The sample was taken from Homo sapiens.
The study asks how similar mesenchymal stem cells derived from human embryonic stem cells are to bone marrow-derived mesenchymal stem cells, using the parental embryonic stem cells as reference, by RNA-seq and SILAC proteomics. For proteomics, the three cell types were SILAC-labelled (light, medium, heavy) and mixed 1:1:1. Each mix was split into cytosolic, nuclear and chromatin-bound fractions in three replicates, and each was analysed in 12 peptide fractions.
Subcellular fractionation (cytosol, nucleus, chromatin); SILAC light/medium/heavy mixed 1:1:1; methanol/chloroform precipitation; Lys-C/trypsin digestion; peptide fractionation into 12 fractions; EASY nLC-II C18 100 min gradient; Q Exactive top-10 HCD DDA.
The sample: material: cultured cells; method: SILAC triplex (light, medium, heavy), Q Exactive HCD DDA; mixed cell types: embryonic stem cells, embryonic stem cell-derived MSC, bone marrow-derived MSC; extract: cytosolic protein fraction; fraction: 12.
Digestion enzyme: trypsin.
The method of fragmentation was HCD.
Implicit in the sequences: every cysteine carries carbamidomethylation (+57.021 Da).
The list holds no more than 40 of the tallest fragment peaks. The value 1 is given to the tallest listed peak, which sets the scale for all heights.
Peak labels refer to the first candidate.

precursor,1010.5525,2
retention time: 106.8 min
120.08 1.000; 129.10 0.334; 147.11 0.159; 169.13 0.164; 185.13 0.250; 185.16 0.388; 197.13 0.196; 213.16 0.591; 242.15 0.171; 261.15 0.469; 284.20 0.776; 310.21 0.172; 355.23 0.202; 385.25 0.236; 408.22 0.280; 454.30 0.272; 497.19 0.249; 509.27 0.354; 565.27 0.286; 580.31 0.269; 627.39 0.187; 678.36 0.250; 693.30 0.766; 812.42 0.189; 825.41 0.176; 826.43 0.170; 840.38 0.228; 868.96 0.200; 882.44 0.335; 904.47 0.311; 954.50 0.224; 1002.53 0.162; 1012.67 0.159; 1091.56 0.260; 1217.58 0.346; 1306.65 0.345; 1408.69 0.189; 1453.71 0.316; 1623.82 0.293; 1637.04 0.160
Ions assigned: y1 +K at 147.11 | y2 +N at 261.15 | y3 +F at 408.22 | y4 +T at 509.27 | y5 +A at 580.31 | y8 +FNL at 954.50 | y9 +H at 1091.56 | y11 +SQ at 1306.65 | y12 +F at 1453.71 | y14 +GL at 1623.82 | y14^2 at 812.42 | y15^2 +L at 868.96 | y16^2 +A at 904.47 | b2 +LV at 213.16 | b3 +A at 284.20 | b5 +LG at 454.30 | y1-H2O at 129.10 | a2 at 185.16 | AL internal at 185.13 | ALG internal at 242.15 | ALGL internal at 355.23 | imm F at 120.08
Candidate peptides: {"LVALGLFSQHFNLATFNK": "99%"}
Theoretical neutral mass: 2019.0942 Da
From protein: DNA (cytosine-5)-methyltransferase 3B (DNMT3B, Q9UBC3)
Residues: 277-294
Protein's organism: Homo sapiens
Residues the ladder does not order: L1-V2, S8-Q9, F11-L13